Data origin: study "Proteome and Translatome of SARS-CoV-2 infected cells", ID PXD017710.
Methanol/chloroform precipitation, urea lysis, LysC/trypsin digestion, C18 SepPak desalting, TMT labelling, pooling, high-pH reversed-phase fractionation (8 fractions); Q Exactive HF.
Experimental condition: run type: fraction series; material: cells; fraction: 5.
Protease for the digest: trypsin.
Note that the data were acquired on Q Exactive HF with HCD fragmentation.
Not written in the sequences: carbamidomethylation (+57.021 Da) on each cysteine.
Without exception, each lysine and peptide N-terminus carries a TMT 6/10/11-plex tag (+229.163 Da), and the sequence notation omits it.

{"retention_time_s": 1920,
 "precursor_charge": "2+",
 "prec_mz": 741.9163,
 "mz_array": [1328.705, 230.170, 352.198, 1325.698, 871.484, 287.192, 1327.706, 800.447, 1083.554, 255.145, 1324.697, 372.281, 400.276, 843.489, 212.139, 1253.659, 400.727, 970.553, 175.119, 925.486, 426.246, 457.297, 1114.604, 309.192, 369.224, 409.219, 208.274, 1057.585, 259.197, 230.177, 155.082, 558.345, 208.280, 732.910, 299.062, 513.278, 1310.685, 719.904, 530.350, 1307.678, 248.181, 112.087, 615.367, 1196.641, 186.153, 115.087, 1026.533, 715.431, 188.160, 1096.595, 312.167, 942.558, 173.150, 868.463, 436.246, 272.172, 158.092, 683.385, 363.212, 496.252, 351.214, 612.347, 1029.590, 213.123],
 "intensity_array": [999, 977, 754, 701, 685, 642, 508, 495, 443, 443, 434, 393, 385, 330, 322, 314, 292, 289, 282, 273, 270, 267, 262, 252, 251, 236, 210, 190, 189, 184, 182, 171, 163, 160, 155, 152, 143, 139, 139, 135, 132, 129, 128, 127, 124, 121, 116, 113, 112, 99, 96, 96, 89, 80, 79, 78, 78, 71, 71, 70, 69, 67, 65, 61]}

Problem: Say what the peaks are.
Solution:
mz,ion
175.119,y1 +R
272.172,y2 +P
369.224,y3 +P
426.246,y4 +G
513.278,y5 +S
612.347,y6 +V
683.385,y7 +A
868.463,y9 +QG
925.486,y10 +G
1026.533,y11 +T
1083.554,y12 +G
1196.641,y13 +L
287.192,b1 +G
400.276,b2 +L
457.297,b3 +G
558.345,b4 +T
615.367,b5 +G
800.447,b7 +QG
871.484,b8 +A
970.553,b9 +V
1057.585,b10 +S
1114.604,b11 +G
158.092,y1-NH3
255.145,y2-NH3
351.214,y3-H2O
352.198,y3-NH3
409.219,y4-NH3
496.252,y5-NH3
1096.595,b11-H2O
259.197,a1
372.281,a2
530.350,a4
843.489,a8
942.558,a9
1029.590,a10
732.910,parent-H2O++
155.082,int GP
112.087,immonium R-NH3
230.170,whole tag

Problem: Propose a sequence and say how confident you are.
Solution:
* GLGTGQGAVSGPPR (confidence 0.99)

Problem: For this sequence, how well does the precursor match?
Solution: Theoretical m/z 741.9149; mass error +1.8 ppm.

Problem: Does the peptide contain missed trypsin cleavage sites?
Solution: Missed cleavages: none.